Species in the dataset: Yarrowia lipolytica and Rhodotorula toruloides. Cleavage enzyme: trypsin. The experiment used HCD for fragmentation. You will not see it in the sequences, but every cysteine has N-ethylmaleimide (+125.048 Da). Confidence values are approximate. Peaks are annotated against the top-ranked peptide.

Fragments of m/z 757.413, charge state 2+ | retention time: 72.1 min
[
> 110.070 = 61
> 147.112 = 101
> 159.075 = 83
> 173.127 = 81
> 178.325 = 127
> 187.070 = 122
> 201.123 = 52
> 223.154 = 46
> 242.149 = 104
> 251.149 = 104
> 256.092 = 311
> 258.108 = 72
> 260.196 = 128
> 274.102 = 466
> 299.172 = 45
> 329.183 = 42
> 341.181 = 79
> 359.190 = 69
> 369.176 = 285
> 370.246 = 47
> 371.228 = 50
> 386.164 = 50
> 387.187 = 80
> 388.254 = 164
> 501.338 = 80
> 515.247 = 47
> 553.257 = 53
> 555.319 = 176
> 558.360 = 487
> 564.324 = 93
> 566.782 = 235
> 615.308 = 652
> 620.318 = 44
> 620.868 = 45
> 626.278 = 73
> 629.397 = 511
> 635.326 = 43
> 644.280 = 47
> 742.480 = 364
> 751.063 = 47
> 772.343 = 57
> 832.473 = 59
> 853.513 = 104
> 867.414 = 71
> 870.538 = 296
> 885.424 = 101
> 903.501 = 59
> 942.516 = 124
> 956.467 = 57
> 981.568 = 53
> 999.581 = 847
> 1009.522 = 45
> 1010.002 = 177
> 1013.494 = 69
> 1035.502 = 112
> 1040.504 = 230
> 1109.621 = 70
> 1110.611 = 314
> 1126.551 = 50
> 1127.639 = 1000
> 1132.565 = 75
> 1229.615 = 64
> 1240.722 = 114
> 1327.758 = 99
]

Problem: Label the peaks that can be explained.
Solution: {"y1": 147.112, "y2": 260.196, "y3": 388.254, "y4": 501.338, "y5": 558.360, "y6": 629.397, "y7": 742.480, "y8": 870.538, "y9": 999.581, "y10": 1127.639, "y10(2+)": 564.324, "y11": 1240.722, "y11(2+)": 620.868, "y12": 1327.758, "b2": 187.070, "b3": 274.102, "b4": 387.187, "b5": 515.247, "b6": 644.280, "b7": 772.343, "b8": 885.424, "b9": 956.467, "b10": 1013.494, "y3-H2O": 370.246, "y3-NH3": 371.228, "y8-NH3": 853.513, "y9-H2O": 981.568, "y10-H2O": 1109.621, "y10-NH3": 1110.611, "y10-H2O(2+)": 555.319, "b3-H2O": 256.092, "b4-H2O": 369.176, "b6-H2O": 626.278, "b8-H2O": 867.414, "a2": 159.075, "a4": 359.190, "int SI-CO": 173.127, "int SI": 201.123, "int IQ": 242.149, "int QE": 258.108, "int GLQ": 299.172, "int SIQ": 329.183, "int QEQ": 386.164}

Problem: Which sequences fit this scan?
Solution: {"DASIQEQLAGLQLK": "99%"}

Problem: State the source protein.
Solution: Dynein heavy chain, cytoplasmic (Rt10032_c07g3378, A0A511KG57, Rhodotorula toruloides), residues 1289 to 1302; it is shared, with other genes numbering 2.

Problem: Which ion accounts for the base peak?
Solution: The peak at m/z 1127.639 is the ion y10, which here means the last 10 residues (QEQLAGLQLK), charge 1+.

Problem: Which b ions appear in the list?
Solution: b2, b3, b4, b5, b6, b7, b8, b9 and b10.

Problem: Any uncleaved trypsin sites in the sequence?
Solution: No missed cleavages.